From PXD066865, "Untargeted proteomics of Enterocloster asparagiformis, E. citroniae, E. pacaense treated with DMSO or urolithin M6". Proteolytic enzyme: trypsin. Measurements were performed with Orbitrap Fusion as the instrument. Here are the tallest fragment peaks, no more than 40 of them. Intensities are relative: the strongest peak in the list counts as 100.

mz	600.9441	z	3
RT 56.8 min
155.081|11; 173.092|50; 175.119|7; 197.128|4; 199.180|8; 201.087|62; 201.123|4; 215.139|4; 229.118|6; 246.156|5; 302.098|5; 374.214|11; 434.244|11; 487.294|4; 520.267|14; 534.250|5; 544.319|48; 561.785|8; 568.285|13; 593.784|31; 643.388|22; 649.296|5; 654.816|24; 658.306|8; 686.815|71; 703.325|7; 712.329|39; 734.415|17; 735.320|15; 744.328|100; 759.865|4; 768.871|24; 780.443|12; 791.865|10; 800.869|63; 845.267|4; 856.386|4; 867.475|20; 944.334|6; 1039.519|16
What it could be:
1) AEIDGEM[Oxidation]GDSHVGLQAR, probability 0.99
PTMs: oxidation on M7
Monoisotopic mass: 1799.8108 Da
Error: -0.2 ppm
Share of listed intensity explained: 90%
Backbone bonds with an ion: 14 of 16
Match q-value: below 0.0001
Neutral mass: 1799.810 Da
Order not fixed by the main ion series: A1-E2, G8-D9
Fragment assignments:
173.092,a2+
175.119,y1+
201.087,b2+
201.123,internal-ID-CO
229.118,internal-ID
246.156,y2+
302.098,internal-DGE
374.214,y3+
434.244,y8++
487.294,y4+
520.267,y10++
534.250,y15+++
544.319,y5+
561.785,y11-CH4SO++
593.784,y11++
643.388,y6+
649.296,y12-H2O++
654.816,y13-CH4SO++
658.306,y12++
686.815,y13++
712.329,y14-CH4SO++
735.320,y14-H2O++
744.328,y14++
768.871,y15-CH4SO++
780.443,y7+
791.865,y15-H2O++
800.869,y15++
856.386,y16-H2O++
867.475,y8+
1039.519,y10+